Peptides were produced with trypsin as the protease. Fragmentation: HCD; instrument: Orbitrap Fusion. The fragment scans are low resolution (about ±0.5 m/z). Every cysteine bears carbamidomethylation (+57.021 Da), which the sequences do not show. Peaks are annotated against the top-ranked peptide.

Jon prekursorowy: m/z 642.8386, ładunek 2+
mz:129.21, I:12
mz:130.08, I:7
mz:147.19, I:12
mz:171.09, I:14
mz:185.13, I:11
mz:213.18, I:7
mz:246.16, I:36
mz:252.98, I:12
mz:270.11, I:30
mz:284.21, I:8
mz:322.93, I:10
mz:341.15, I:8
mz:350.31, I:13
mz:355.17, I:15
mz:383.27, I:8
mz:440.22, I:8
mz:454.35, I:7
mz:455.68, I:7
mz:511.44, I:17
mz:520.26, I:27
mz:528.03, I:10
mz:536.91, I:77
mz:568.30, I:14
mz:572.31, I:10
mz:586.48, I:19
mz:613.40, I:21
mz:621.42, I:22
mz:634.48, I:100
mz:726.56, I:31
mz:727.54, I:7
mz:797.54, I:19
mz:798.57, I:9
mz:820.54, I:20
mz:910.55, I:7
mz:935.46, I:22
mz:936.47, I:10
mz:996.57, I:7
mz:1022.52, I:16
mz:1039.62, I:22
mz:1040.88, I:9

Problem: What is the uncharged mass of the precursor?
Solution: 1283.663 Da, i.e. (m/z − 1.00728) × 2.

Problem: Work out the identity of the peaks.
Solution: [(246.16, "y2"), (572.31, "y6"), (820.54, "y8"), (935.46, "y9"), (536.91, "y10^2"), (586.48, "y11^2"), (213.18, "b2"), (350.31, "b3"), (1039.62, "b10"), (528.03, "y10-H2O^2"), (185.13, "a2"), (936.47, "y9 M+1")]

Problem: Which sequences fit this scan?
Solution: IVHDFTAASPAR
How sure: very high, 99%
Could also be: n/a

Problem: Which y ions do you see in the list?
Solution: y2, y6, y8, y9, y10 and y11.